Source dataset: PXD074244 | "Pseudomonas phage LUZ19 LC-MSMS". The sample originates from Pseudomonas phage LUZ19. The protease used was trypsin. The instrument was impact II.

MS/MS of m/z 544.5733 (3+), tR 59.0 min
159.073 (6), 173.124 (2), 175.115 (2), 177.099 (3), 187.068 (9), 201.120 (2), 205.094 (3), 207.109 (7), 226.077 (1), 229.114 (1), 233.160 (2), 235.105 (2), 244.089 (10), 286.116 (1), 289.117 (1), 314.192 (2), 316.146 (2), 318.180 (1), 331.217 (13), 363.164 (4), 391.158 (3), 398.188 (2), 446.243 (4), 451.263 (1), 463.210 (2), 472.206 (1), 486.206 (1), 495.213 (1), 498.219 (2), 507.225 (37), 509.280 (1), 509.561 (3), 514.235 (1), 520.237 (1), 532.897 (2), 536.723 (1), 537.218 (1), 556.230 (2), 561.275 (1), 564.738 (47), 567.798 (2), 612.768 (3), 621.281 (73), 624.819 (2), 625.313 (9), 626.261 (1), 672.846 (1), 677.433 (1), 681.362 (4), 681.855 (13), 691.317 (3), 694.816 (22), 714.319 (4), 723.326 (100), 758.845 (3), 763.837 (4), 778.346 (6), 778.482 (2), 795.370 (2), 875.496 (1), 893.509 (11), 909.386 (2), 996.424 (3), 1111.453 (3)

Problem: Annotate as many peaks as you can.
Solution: 159.073 [a2], 235.105 [internal SF], 244.089 [b3], 314.192 [y2-NH3], 318.180 [internal GFL], 331.217 [y2], 363.164 [a4], 391.158 [b4], 398.188 [y6++], 446.243 [y3], 498.219 [y8-H2O++], 507.225 [y8++], 556.230 [y9-NH3++], 561.275 [y4], 564.738 [y9++], 612.768 [y10-NH3++], 621.281 [y10++], 691.317 [y5-NH3], 694.816 [y11++], 714.319 [y12-H2O++], 723.326 [y12++], 758.845 [y13++], 778.346 [y6-NH3], 795.370 [y6], 909.386 [y7-NH3], 996.424 [y8-NH3], 1111.453 [y9-NH3]

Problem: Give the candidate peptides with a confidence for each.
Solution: DAGFLDSMSFDDRR
Certainty: confident

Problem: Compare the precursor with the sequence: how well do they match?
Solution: Theory gives m/z 544.5755; the error is then -4.0 ppm.

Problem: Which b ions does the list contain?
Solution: b3 and b4.